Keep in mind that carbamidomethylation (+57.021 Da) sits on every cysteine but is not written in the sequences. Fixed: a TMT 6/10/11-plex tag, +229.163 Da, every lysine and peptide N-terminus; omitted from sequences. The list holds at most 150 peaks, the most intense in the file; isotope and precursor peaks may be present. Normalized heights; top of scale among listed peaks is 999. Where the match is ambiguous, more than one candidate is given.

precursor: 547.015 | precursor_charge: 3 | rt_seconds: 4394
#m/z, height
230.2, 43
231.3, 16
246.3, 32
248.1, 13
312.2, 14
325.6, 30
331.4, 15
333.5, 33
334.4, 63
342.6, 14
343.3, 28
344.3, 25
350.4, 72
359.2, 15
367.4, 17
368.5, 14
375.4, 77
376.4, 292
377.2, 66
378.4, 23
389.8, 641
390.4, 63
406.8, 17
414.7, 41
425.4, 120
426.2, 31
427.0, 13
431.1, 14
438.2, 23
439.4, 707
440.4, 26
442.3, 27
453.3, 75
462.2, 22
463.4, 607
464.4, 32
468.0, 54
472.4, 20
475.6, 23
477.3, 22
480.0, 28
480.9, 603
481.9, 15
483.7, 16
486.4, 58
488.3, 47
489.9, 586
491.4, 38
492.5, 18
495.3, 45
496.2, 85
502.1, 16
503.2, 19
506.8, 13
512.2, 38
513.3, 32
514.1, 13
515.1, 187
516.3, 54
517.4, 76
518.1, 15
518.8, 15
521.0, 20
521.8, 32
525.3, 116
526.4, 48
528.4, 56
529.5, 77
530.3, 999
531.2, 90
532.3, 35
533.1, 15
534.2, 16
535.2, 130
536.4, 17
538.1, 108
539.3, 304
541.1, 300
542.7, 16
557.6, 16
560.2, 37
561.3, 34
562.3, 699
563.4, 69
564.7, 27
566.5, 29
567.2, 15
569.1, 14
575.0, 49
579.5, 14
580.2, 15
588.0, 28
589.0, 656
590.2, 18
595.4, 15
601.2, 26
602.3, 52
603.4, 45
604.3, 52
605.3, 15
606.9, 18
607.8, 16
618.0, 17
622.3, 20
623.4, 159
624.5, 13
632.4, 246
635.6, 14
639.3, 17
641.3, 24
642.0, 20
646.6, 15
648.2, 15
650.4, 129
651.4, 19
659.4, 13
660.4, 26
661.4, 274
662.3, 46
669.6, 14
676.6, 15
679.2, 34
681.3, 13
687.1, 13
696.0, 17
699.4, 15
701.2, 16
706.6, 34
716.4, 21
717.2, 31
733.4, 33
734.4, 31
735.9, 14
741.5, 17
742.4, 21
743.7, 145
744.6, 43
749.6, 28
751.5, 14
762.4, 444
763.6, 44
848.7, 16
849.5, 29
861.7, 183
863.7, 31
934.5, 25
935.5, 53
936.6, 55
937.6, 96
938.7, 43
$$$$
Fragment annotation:
343.3	b1
376.4	y1 or y8³⁺
389.8	b5²⁺
439.4	b6²⁺
442.3	b2
463.4	y2
464.4	y2 iso1
480.9	b7-H2O²⁺
489.9	b7²⁺
530.3	b8-H2O²⁺
539.3	b8²⁺
541.1	precursor-H2O³⁺
562.3	y3
563.4	y3 iso1
589.0	b9²⁺
623.4	b10-H2O²⁺
632.4	b10²⁺ or b4-H2O
650.4	b4
651.4	b4 iso1
661.4	y4
662.3	y4 iso1
762.4	y5
763.6	y5 iso1
861.7	y6
Potential peptides:
1. LVAHQVTVVSK [confident, 99%]
Modified residues: only the fixed ones
Calculated monoisotopic mass: 1638.0234 Da
Share of listed intensity explained: 65%

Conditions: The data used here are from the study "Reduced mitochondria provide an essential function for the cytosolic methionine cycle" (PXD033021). The sample material stems from Paratrimastix pyriformis. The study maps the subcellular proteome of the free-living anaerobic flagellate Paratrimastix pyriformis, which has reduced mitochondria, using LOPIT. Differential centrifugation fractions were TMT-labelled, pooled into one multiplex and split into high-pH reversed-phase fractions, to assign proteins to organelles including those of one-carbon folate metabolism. Sample details: material: cells; tmt channels: differential centrifugation subcellular fractions (LOPIT). Digestion protease: trypsin. Data were collected with CID fragmentation on Orbitrap Fusion. Low-resolution MS/MS; allow 0.5 m/z on fragment masses.